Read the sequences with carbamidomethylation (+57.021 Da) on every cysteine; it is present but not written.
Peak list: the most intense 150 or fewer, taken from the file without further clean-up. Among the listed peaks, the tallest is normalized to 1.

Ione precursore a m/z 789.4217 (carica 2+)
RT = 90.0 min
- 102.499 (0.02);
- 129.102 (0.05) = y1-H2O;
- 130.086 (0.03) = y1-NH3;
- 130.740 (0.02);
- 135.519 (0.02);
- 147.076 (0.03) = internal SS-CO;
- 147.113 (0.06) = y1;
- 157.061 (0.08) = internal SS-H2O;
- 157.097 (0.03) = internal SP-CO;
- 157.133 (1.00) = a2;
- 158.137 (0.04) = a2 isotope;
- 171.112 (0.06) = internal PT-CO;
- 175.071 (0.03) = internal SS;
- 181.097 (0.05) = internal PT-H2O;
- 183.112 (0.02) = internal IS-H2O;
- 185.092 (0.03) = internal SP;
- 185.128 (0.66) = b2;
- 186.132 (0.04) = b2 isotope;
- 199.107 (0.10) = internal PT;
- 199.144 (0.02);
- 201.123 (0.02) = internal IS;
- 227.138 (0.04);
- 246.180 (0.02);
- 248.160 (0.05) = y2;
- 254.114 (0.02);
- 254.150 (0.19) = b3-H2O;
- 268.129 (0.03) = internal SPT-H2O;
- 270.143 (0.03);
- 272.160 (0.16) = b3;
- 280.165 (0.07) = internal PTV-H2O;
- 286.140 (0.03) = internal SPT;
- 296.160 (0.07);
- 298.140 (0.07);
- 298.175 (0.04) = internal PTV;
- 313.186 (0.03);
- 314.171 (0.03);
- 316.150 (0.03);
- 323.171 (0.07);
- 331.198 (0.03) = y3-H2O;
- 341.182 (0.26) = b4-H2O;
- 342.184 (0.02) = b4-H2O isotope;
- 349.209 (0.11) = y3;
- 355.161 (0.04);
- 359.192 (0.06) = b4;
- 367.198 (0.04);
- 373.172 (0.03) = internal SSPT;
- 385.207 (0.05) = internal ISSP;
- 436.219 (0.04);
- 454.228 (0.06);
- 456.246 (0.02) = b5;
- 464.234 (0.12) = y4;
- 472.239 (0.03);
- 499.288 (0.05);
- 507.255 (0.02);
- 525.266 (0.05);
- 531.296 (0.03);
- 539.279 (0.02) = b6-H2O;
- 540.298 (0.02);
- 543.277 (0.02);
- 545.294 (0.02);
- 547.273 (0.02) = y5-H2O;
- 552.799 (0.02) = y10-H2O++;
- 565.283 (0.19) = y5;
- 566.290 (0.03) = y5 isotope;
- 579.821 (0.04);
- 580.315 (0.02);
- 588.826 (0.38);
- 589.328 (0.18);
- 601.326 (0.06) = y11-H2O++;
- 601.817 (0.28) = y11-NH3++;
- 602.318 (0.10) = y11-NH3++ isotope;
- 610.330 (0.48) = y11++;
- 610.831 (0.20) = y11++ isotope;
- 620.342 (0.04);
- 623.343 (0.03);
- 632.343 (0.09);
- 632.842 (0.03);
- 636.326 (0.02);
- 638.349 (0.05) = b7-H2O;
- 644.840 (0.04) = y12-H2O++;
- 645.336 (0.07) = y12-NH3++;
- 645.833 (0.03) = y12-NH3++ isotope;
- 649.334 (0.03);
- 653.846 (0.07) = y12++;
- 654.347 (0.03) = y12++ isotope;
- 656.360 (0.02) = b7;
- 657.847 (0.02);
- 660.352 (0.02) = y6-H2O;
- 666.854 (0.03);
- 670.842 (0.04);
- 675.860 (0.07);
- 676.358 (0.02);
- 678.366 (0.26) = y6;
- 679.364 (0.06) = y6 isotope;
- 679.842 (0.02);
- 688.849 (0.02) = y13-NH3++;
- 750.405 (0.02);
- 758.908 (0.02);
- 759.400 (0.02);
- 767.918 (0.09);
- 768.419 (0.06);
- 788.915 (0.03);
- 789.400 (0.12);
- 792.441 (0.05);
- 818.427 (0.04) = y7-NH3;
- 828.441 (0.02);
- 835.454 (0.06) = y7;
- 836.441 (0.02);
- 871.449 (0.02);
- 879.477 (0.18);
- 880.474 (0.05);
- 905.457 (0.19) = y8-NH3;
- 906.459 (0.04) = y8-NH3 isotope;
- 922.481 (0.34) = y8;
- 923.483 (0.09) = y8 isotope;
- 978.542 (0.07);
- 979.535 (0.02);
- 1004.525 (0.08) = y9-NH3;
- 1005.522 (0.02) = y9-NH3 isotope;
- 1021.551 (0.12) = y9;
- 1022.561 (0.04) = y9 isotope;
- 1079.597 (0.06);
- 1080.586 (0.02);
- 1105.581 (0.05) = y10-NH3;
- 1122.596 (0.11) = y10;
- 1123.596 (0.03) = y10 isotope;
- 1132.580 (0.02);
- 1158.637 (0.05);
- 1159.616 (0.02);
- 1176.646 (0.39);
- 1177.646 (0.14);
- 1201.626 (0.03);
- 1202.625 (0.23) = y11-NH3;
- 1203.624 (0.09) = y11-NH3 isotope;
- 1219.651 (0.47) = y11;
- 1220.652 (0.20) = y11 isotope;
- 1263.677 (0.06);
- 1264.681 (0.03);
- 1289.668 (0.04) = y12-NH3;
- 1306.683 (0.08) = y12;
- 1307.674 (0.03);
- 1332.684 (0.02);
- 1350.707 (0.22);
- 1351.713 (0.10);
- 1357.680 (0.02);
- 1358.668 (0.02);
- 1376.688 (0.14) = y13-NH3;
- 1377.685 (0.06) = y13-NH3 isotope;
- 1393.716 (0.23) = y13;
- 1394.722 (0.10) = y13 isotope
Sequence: AISSPTVSR[Deamidated]LTDTTK
Match confidence: 90%
Chemical formula: C66H116N18O26
Theoretical neutral mass: 1576.8308 Da
Precursor error: -1.2 ppm
Explained intensity: 68%
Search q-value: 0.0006
Species: Homo sapiens

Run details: The biological material was derived from Homo sapiens. Recorded for this sample: material: brain; extract: sarkosyl-insoluble fraction; clinical group: Parkinson's disease; method: label-free LC-MS/MS, Q Exactive Plus. Proteins were subjected to digestion with trypsin. The fragmentation method was HCD.